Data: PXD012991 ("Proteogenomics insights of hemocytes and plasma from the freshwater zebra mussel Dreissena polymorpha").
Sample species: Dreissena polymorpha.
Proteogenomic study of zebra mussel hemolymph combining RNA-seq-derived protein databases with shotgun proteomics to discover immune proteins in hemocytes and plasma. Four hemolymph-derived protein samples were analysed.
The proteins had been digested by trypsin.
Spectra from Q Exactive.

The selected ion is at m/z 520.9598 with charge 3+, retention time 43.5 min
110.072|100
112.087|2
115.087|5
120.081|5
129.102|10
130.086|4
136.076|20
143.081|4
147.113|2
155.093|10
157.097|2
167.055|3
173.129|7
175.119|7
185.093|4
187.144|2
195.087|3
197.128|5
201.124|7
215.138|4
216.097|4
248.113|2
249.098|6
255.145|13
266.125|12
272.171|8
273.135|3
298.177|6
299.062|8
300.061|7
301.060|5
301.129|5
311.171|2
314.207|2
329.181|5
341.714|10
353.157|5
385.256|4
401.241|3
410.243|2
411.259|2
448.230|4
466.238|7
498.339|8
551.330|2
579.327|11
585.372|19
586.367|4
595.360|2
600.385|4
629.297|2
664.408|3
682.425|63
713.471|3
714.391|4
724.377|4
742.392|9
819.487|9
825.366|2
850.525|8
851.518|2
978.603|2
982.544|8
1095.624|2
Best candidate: HQSIIYHPSLLPR, probability 99%
Precursor mass error: +0.2 ppm
Explained intensity: 79%
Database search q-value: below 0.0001
Protein: formyltetrahydrofolate dehydrogenase (DPMN_000340, A0A9D4RPE9)
Location: 379-391
Observed mass: 1559.858 Da
Stretches of unproven order: H1-Q2
Peak labels: y1 (175.12), y2 (272.17), y3 (385.26), y4 (498.34), y5 (585.37), y6 (682.43), y6^2 (341.71), y7 (819.49), y7^2 (410.24), y8 (982.54), y9 (1095.62), b2 (266.13), b3 (353.16), b4 (466.24), b5 (579.33), b6 (742.39), y2-17 (255.15), y6-18 (664.41), y7-18^2 (401.24), b2-18 (248.11), b2-17 (249.10), b4-18 (448.23), b6-18 (724.38), a5 (551.33), a6 (714.39), int PS-28 (157.10), int SI-28 (173.13), int PS (185.09), int SI (201.12), int QS (216.10), int YH-28 (273.14), int PSL (298.18), int YH (301.13), int QSI-18 (311.17), int SII (314.21), int QSI (329.18), int PSLL (411.26), imm(H) (110.07), imm(R-17) (112.09), imm(Y) (136.08)